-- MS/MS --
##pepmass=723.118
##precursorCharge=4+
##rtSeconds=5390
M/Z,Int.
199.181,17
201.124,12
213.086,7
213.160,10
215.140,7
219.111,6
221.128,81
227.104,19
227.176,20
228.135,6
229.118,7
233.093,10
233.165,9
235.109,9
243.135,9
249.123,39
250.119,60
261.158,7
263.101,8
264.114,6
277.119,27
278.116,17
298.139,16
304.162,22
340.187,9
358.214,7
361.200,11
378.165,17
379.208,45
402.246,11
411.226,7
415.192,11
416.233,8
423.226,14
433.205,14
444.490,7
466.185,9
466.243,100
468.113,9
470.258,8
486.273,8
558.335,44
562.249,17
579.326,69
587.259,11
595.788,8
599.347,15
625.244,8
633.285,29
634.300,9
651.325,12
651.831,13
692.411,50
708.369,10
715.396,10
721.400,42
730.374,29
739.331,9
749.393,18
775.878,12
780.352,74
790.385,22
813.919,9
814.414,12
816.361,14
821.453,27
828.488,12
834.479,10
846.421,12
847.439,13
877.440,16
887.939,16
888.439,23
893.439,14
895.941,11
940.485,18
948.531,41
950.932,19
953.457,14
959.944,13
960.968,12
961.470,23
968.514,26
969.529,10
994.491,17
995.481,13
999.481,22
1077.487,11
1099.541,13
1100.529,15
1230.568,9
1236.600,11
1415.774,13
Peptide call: NYPDDNHKPEIAIALTEFELLSGFR
How sure: strong, 90%
Monoisotopic mass: 2888.4345 Da
Share of listed intensity explained: 31%
Bond coverage: 8 of 24
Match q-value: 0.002
Residues whose order the peaks leave open: N1-Y2, P3-L15, T16-E17, G23-R25
Fragment ions:
- 250.12: a2
- 278.12: b2
- 340.19: internal PEI
- 361.20: y3-H2O
- 378.17: internal TEF
- 379.21: y3
- 411.23: y7^2+
- 466.24: y4
- 579.33: y5
- 692.41: y6
- 821.45: y7
- 846.42: b15^2+
- 887.94: b16-H2O^2+
- 888.44: b16-NH3^2+
- 961.47: b17^2+
- 968.51: y8
- 1099.54: b19^2+

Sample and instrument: The digest was prepared with trypsin. Fragmentation used: HCD.